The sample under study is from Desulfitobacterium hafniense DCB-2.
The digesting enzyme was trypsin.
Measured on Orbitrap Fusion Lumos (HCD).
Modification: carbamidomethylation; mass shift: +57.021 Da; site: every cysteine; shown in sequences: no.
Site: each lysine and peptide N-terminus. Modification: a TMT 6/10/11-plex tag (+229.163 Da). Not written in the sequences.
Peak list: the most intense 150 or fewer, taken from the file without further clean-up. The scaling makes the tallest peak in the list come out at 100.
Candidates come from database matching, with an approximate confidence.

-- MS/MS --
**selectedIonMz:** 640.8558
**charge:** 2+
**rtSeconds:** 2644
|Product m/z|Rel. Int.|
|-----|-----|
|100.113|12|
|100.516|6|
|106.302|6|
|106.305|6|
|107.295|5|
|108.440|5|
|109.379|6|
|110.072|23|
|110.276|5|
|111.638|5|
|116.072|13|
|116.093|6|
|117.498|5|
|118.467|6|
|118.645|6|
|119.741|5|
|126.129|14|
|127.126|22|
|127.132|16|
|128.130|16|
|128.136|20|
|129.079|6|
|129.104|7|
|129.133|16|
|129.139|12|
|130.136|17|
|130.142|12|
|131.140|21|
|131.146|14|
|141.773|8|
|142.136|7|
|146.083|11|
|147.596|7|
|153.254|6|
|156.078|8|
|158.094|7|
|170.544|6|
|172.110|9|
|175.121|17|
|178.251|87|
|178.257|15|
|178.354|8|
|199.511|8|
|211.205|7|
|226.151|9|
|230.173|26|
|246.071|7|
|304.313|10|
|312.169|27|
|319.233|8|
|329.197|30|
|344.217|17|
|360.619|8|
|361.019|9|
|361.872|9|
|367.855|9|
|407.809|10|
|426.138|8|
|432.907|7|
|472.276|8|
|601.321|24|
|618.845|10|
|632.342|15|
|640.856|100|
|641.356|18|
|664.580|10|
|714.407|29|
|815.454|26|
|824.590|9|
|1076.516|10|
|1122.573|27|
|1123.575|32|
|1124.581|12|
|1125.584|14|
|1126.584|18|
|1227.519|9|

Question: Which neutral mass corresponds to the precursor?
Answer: 1279.697 Da, from (m/z − 1.00728) × 2.

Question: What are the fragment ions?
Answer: 175.121 y1; 329.197 y3; 344.217 b1; 472.276 b2; 601.321 b3; 714.407 b4; 815.454 b5; 158.094 y1-NH3; 312.169 y3-NH3; 632.342 precursor-NH3++; 640.856 precursor++; 110.072 immonium H; 230.173 whole tag; 126.129 tag reporter; 127.126 tag reporter; 127.132 tag reporter; 128.130 tag reporter; 128.136 tag reporter; 129.133 tag reporter; 129.139 tag reporter; 130.136 tag reporter; 130.142 tag reporter; 131.140 tag reporter; 131.146 tag reporter; 641.356 precursor++ 13C

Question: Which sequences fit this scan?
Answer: NQELTHPGR
Estimated confidence: confident, 99%
Runners-up: none in contention

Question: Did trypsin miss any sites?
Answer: It has none.

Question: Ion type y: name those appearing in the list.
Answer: y1 and y3.